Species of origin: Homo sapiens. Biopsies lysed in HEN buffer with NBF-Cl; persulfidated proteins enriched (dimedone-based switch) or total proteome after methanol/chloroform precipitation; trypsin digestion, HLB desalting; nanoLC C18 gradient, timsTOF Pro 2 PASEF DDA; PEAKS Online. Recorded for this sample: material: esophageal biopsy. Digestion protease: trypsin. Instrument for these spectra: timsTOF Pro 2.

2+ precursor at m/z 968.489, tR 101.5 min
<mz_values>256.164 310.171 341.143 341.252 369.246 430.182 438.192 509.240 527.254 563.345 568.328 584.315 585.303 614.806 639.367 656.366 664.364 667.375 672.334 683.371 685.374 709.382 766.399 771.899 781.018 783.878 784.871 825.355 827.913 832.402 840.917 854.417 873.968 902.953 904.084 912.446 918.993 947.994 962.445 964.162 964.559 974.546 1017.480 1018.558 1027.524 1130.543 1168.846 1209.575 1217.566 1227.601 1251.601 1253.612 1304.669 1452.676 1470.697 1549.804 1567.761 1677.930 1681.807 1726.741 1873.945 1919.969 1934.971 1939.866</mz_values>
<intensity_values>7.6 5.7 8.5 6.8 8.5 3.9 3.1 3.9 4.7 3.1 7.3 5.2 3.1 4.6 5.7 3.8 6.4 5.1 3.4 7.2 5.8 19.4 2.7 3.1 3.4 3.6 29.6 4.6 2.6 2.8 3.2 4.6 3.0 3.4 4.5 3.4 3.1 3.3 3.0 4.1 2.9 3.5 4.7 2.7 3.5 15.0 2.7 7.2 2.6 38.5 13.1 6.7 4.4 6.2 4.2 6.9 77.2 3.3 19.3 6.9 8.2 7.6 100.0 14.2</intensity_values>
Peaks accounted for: no ion series assigned
Proposed sequence: none found